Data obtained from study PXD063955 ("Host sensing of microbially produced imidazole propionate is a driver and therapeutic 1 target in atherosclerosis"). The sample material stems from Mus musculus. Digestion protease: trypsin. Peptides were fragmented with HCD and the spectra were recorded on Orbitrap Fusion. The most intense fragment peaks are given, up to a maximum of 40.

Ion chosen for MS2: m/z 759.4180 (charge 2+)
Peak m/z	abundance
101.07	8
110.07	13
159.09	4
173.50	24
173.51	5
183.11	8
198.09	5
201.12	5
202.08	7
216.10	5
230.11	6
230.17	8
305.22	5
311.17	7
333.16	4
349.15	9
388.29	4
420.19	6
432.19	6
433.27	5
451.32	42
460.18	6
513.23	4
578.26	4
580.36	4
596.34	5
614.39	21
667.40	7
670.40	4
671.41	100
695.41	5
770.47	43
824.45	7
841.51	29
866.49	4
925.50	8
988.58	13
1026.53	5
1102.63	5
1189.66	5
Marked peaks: y3 (671.41) | y4 (770.47) | y1 (451.32) | y5 (841.51) | y2 (614.39) | y6 (988.58) | int(SNF) (349.15) | Imm-Q (101.07) | b2-H2O (183.11) | int(SN) (202.08) | b3-H2O (311.17) | int(TQ) (230.11) | int(SNFA) (420.19) | int(QS-H2O) (198.09) | int(QS) (216.10) | intact tag (305.22) | y7 (1102.63) | b2 (201.12) | y8 (1189.66) | b5-NH3 (513.23) | int(NFA) (333.16)
Candidate: VTQSNFAVGYK[TMTpro], probability 99%
PTMs: a TMTpro tag on K11
Molecular formula: C63[13C]7H109N15[15N]2O20
Theoretical neutral mass: 1516.8210 Da
Precursor error: +0.3 ppm
Explained intensity: 72%
Cleavages seen: 9 of 10
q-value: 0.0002
Protein match: Non-selective voltage-gated ion channel VDAC1 (Vdac1, Q60932)
Species: Mus musculus
Neutral mass: 1516.821 Da
Order taken from the database: V1-T2